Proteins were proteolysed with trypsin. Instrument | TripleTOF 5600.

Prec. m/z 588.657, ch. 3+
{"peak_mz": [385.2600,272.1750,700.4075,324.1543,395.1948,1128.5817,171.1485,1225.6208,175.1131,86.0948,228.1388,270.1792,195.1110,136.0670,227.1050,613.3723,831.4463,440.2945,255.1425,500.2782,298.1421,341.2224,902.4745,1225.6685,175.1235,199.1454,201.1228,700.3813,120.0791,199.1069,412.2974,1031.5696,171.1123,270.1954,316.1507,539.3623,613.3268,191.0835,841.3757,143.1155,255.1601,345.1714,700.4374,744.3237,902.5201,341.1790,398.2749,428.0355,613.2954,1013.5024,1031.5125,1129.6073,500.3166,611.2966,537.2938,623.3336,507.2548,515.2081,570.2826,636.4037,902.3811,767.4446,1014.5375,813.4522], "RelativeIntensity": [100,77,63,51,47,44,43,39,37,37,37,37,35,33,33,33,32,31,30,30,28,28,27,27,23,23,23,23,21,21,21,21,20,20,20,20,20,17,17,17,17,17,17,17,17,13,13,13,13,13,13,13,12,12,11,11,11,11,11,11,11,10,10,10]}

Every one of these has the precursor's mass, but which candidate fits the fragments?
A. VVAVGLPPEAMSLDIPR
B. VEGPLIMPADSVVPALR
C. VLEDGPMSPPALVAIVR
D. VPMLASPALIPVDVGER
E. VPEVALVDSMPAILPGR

A

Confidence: 0.90
Peaks accounted for: y(3) at 385.2600, y(2) at 272.1750, y(6) at 700.4075, internal PPEA at 395.1948, y(10) at 1128.5817, a(2) at 171.1485, y(11) at 1225.6208, L/I immonium at 86.0948, b(3) at 270.1792, internal PE at 227.1050, y(5) at 613.3723, y(7) at 831.4463, y(2)-NH3 at 255.1425, y(4) at 500.2782, internal PEA at 298.1421, internal AVGL at 341.2224, y(8) at 902.4745, y(1) at 175.1235, b(2) at 199.1454, internal VA at 171.1123, internal SLD at 316.1507, b(6) at 539.3623, y(11) 2+ at 613.3268, y(9)-H2O at 1013.5024, y(9) at 1031.5125, y(9)-H2O 2+ at 507.2548, b(7) at 636.4037